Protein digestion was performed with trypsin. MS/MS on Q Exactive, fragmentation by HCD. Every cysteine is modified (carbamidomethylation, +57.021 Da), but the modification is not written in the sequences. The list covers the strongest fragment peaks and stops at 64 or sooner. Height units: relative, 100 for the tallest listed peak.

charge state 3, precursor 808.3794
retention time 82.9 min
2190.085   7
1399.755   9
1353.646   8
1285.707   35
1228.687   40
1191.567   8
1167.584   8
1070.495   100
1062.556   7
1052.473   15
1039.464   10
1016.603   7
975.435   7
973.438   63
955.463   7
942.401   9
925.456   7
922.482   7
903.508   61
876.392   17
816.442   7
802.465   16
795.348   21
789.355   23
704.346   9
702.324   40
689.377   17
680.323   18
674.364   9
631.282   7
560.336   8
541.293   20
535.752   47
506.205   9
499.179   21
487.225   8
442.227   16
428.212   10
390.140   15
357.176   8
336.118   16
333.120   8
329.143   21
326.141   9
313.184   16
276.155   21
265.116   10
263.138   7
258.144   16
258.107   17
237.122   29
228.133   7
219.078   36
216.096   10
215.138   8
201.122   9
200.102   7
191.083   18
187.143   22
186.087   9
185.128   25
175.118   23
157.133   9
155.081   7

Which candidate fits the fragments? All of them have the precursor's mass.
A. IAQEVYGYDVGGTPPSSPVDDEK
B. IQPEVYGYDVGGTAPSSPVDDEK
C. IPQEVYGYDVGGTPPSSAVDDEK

Candidate A.

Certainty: secure
Ions assigned: 157.13: a2, 185.13: b2, 200.10: int. AQ, 216.10: int. GGT, 258.11: int. QE, 258.14: y2-H2O, 263.14: int. VY, 276.16: y2, 313.18: b3, 329.14: int. AQE, 336.12: int. GYD, 357.18: int. QEV, 428.21: int. AQEV, 442.23: b4, 487.23: y9++, 499.18: int. YGYD, 506.21: y4, 535.75: y10++, 541.29: b5, 702.32: y6, 704.35: b6, 789.36: y7, 876.39: y8, 973.44: y9, 1039.46: b9, 1052.47: y10-H2O, 1070.50: y10, 1353.65: b13